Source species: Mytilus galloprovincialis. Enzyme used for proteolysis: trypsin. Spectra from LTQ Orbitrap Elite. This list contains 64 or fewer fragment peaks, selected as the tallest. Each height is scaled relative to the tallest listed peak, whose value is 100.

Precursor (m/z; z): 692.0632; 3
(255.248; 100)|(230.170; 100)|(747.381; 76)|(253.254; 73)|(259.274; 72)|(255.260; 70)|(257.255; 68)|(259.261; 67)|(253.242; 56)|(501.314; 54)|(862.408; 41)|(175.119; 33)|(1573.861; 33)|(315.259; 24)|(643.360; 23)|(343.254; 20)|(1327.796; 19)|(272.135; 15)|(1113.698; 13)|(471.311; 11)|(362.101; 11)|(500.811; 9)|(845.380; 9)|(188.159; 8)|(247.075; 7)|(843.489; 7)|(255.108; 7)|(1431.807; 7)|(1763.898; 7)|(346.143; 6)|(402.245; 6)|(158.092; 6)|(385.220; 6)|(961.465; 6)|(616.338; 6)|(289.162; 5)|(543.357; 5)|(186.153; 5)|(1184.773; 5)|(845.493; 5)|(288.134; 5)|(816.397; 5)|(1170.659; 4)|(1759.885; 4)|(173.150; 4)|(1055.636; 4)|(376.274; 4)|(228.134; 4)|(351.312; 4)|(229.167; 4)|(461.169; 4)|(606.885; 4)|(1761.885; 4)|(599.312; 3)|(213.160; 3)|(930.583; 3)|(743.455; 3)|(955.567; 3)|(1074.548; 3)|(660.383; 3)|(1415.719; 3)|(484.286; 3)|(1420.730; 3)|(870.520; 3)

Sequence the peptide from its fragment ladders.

The precursor has m/z 692.0632 and charge 3+, which gives a neutral mass of 2073.168 Da.

y ladder as read from the C-terminus, with water plus a proton (19.018) as the base:
y1 175.119: +156.101 = R
y2 289.162: +114.043 = N
y3 402.245: +113.083 = L/I
y4 501.314: +99.069 = V
y5 616.338: +115.024 = D
y6 747.381: +131.043 = M
y7 862.408: +115.027 = maybe D
y9 1074.548: +212.140 = perhaps L/I + V (order unknown)
y10 1431.807: +357.259 = K(+229.16)
From the last y ion up to MH+: 642.37 = a stretch of undetermined residues

b series, reading in from the N-terminus, initial value a proton (1.007):
b1 343.254: +342.247 = L/I with the terminal +229.16
b2 471.311: +128.057 = Q
b4 643.360: +172.049 = perhaps D + G (order unknown)
b6 1113.698: +470.338 = perhaps K(+229.16) + L/I (order unknown)
b8 1327.796: +214.098 = perhaps D + V (order unknown)
b10 1573.861: +246.065 = perhaps D + M (order unknown)

Across the two ladders, b 1113.698 to the complement of y 1074.548: 113.06 = L/I
Across the two ladders, b 1113.698 to the complement of y 862.408: 99.08 = V

That gives [TMT6plex]-LQ[172.049]K[TMT6plex]LV[115.027]MDVLNR; these steps do not settle the rest. I and L are not distinguished.

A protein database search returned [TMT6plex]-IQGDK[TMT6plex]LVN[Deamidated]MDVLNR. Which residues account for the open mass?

GD accounts for the 172.049 gap (calc. 172.048).
N[Deamidated] accounts for the 115.027 gap (calc. 115.027).
The whole peptide comes to 2073.166 Da, against 2073.168 measured.

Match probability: 99%
Assigned peaks: 175.119 y1; 289.162 y2; 402.245 y3; 501.314 y4; 616.338 y5; 747.381 y6; 862.408 y7; 1074.548 y9; 1431.807 y10; 343.254 b1; 471.311 b2; 643.360 b4; 500.811 b5(2+); 1113.698 b6; 606.885 b7(2+); 1327.796 b8; 1573.861 b10; 158.092 y1-NH3; 272.135 y2-NH3; 385.220 y3-NH3; 484.286 y4-NH3; 599.312 y5-NH3; 845.380 y7-NH3; 315.259 a1; 346.143 VN[Deamidated]M internal; 362.101 N[Deamidated]MD internal; 461.169 VN[Deamidated]MD internal; 230.170 intact tag